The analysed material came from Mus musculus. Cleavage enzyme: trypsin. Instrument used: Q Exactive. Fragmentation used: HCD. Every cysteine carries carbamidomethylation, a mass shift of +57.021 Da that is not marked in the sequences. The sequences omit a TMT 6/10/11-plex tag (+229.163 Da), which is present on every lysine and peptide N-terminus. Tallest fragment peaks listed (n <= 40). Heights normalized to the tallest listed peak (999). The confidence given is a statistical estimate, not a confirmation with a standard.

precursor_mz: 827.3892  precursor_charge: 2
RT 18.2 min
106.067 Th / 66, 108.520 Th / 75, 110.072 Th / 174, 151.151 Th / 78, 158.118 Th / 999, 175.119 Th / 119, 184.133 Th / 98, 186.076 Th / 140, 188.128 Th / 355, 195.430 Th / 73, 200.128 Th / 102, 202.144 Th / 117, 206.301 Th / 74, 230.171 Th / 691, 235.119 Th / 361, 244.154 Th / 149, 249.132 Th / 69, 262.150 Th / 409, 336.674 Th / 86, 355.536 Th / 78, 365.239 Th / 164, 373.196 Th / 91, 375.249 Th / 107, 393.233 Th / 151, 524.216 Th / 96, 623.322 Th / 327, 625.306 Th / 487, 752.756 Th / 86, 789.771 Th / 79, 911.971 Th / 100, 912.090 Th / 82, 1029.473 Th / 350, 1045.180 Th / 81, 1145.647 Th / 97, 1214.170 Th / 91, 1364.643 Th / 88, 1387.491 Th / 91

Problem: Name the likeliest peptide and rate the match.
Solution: YTEYNEPHESR [99%]

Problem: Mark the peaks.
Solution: 175.119 y(1), 262.150 y(2), 625.306 y(5), 393.233 b(1), 623.322 b(3), 1029.473 b(6), 365.239 a(1), 110.072 Imm-H, 230.171 whole tag

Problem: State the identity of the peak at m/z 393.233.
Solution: At m/z 393.233 the ion is b(1), which denotes the first residue (Y), charge 1+.

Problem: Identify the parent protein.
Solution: Myocyte-specific enhancer factor 2A (Mef2a, Q60929), residues 69 to 79; it is shared, with other genes numbering 2.

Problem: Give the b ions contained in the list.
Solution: b1, b3 and b6.